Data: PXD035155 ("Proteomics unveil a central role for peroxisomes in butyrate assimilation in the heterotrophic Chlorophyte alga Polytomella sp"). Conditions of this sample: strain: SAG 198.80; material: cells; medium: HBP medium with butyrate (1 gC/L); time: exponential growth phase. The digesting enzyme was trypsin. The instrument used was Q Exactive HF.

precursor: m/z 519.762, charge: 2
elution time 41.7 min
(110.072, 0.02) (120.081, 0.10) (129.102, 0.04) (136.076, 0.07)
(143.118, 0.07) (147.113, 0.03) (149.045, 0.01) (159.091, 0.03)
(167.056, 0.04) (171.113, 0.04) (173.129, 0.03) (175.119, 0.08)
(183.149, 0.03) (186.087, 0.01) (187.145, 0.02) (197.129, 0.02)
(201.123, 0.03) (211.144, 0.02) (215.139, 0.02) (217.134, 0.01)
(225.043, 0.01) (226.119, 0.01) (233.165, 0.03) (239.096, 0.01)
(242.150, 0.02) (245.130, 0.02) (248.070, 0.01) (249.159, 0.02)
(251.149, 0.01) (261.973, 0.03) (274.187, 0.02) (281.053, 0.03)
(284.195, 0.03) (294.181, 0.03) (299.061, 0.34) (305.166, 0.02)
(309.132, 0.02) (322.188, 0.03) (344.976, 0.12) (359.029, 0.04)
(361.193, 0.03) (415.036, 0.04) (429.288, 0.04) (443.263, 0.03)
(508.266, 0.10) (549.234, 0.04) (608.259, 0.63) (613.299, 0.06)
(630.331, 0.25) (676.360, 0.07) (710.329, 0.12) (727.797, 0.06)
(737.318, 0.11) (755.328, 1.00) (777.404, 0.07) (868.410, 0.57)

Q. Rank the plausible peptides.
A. GLLFSC[+57.0215]WR
Certainty: 0.99
Other candidates: nothing close

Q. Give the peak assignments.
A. [(120.081, "imm F"), (143.118, "a2"), (159.091, "imm W"), (171.113, "b2"), (175.119, "y1"), (248.070, "internal SC[+57.0215]"), (284.195, "b3"), (361.193, "y2"), (608.259, "y4"), (737.318, "y5-18"), (755.328, "y5"), (868.410, "y6")]

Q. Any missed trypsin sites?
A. Count: 0.

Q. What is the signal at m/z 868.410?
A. m/z 868.410 is identified as y6, representing the last 6 residues (LFSCWR), charge 1+.

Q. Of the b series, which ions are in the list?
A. b2 and b3.

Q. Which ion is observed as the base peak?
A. The ion y5 accounts for m/z 755.328: the last 5 residues (FSCWR), charge 1+.